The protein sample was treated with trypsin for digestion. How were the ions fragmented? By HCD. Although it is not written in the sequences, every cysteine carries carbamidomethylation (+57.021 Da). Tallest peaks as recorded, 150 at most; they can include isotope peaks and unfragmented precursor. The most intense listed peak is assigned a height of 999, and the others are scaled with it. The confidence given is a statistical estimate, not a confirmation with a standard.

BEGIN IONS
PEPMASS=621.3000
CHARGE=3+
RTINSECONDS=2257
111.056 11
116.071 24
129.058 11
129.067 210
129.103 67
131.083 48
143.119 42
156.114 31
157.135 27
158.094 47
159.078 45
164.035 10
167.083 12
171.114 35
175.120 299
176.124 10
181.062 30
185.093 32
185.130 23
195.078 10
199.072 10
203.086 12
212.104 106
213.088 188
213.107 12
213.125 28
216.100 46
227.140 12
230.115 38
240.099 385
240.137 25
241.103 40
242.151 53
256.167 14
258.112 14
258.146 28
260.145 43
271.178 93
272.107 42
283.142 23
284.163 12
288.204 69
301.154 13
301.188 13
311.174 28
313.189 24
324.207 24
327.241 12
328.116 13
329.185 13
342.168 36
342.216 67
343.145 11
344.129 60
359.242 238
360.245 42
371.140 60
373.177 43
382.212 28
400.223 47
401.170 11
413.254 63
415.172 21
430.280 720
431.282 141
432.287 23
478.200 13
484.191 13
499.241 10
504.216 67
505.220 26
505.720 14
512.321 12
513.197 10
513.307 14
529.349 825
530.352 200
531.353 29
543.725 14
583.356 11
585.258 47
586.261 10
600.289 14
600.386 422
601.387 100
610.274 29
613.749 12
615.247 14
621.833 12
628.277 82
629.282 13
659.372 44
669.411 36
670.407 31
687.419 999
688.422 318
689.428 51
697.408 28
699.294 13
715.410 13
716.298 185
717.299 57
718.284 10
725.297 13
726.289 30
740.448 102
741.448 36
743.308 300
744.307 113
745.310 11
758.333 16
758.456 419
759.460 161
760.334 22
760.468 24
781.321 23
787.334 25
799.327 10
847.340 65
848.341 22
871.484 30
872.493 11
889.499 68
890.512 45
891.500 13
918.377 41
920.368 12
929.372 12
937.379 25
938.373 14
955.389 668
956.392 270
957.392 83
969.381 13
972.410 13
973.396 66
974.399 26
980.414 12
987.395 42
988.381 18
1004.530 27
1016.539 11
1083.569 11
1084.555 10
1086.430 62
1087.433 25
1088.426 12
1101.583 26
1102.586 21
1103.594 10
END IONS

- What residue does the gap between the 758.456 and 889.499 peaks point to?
  A residue mass of 131.040, that of methionine (M), matches the observed gap of 131.043.

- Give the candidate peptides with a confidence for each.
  {"(ac)-SQMKEDPDMASAVAAIR": "99%"}

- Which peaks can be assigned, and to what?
  687.42 -> y7; 529.35 -> y5; 430.28 -> y4; 955.39 -> b8-18; 600.39 -> y6; 758.46 -> y8; 240.10 -> b2-18; 688.42 -> y7 iso1; 743.31 -> b6-18; 175.12 -> y1; 956.39 -> b8-18 iso1; 359.24 -> y3; 530.35 -> y5 iso1; 213.09 -> int(DP); 759.46 -> y8 iso1; 431.28 -> y4 iso1; 744.31 -> b6-18 iso1; 740.45 -> y8-18; 601.39 -> y6 iso1; 271.18 -> y2-17; 957.39 -> b8-18 iso2; 628.28 -> b5-18; 288.20 -> y2; 889.50 -> y9; 504.22 -> int(MKED); 342.22 -> y3-17; 973.40 -> b8; 413.25 -> y4-17; 1086.43 -> b9-18; 344.13 -> int(PDM); 371.14 -> b3-18; 242.15 -> int(AVA); 689.43 -> y7 iso2; 131.08 -> int(AS-28); 158.09 -> y1-17; 159.08 -> int(AS); 373.18 -> int(KED); 260.15 -> int(MK); 360.25 -> y3 iso1; 143.12 -> int(AV-28); 241.10 -> b2-18 iso1; 230.12 -> a2; 741.45 -> y8-18 iso1; 669.41 -> y7-18; 171.11 -> int(AV); 185.09 -> int(DP-28); 871.48 -> y9-18; 531.35 -> y5 iso2; 258.15 -> int(KE); 157.14 -> int(AI-28); 1004.53 -> y10; 1101.58 -> y11; 505.22 -> int(MKED) iso1; 974.40 -> b8 iso1; 240.14 -> int(KE-18); 1087.43 -> b9-18 iso1; 760.47 -> y8 iso2; 313.19 -> int(AVAA); 185.13 -> int(AI); 432.29 -> y4 iso2; 1102.59 -> y11 iso1; 258.11 -> b2; 256.17 -> int(AAI); 600.29 -> y12-17(2+); 629.28 -> b5-18 iso1; 478.20 -> b8-18(2+); 329.19 -> int(ASAV); 328.12 -> int(DPD); 512.32 -> y5-17; 203.09 -> int(MA); 745.31 -> b6-18 iso2; 1083.57 -> y11-18; 872.49 -> y9-18 iso1; 583.36 -> y6-17; 176.12 -> y1 iso1; 1084.56 -> y11-17; 1103.59 -> y11 iso2; 499.24 -> b4-18

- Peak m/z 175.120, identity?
  The peak at m/z 175.120 is assigned to y1, which represents the last residue (R), charge 1+.

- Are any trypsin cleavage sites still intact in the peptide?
  1 (after K4).